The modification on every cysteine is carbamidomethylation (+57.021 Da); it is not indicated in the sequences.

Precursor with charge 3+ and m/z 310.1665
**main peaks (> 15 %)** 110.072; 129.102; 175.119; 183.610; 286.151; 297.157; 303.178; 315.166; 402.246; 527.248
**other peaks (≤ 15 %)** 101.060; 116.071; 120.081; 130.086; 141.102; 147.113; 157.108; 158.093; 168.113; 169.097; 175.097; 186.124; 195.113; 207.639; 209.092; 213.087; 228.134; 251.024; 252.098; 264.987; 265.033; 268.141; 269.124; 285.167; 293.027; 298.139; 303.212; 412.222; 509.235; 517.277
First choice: KGEPDVQR
Confidence: near certain, 99%
Mods: none
Elemental formula: C38H65N13O14
Bond coverage: 6 of 7
Measured neutral mass: 927.478 Da
Residues the ladder does not order: K1-G2
Explained peaks: {"y2": 303.178, "y1": 175.119, "y2-NH3": 286.151, "b3": 315.166, "y3": 402.246, "b5": 527.248, "b3-H2O": 297.157, "b4": 412.222, "int. PD": 213.087, "b5-H2O": 509.235, "b2": 186.124, "y2-H2O": 285.167, "b2-H2O": 168.113, "y4": 517.277, "b3-NH3": 298.139, "b2-NH3": 169.097, "int. VQ": 228.134, "y1-H2O": 157.108, "y1-NH3": 158.093}

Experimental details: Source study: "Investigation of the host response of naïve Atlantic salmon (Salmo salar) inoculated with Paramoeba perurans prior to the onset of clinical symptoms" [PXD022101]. This sample is of Salmo salar origin. Recorded for this sample: material: blood serum. Peptides were produced with trypsin as the protease. Acquisition details: instrument Q Exactive, fragmentation HCD.